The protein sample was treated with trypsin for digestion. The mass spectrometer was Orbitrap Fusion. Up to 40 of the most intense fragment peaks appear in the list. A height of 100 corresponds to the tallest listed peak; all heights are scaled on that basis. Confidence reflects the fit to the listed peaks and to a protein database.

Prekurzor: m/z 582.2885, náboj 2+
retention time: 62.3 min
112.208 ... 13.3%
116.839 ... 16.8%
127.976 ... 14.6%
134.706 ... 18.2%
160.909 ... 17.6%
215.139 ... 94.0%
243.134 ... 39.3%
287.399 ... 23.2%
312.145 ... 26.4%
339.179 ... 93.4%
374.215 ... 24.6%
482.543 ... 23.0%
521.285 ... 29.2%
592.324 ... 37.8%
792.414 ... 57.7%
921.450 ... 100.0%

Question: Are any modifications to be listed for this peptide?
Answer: Nope.

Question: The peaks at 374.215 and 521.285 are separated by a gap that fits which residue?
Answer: Difference 147.070, in line with phenylalanine (F) (residue mass 147.068).

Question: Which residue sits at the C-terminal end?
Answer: Residue: arginine (R).

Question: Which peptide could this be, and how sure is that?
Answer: LEEAEAFAQR
Estimated confidence: 99%

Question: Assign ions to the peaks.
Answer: {"y3": 374.215, "y4": 521.285, "y5": 592.324, "y7": 792.414, "y8": 921.450, "b2": 243.134, "a2": 215.139}